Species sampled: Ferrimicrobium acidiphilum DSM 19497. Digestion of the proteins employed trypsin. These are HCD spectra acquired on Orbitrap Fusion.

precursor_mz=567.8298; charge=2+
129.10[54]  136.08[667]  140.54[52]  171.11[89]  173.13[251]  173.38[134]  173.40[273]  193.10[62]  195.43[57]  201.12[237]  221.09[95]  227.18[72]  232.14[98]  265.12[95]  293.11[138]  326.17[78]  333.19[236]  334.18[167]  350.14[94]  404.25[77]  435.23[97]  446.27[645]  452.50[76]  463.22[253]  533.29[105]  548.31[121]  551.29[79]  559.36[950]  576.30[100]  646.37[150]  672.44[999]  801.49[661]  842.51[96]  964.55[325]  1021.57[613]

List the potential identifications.
LGYELLITGR
Confidence: 0.99

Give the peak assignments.
| m/z | ion |
|---|---|
| 136.08 | immonium Y |
| 171.11 | b2 |
| 193.10 | int. GY-28 |
| 221.09 | int. GY |
| 227.18 | int. LL |
| 232.14 | y2 |
| 265.12 | int. YE-28 |
| 293.11 | int. YE |
| 333.19 | y3 |
| 334.18 | b3 |
| 350.14 | int. GYE |
| 435.23 | a4 |
| 446.27 | y4 |
| 463.22 | b4 |
| 548.31 | a5 |
| 559.36 | y5 |
| 576.30 | b5 |
| 672.44 | y6 |
| 801.49 | y7 |
| 964.55 | y8 |
| 1021.57 | y9 |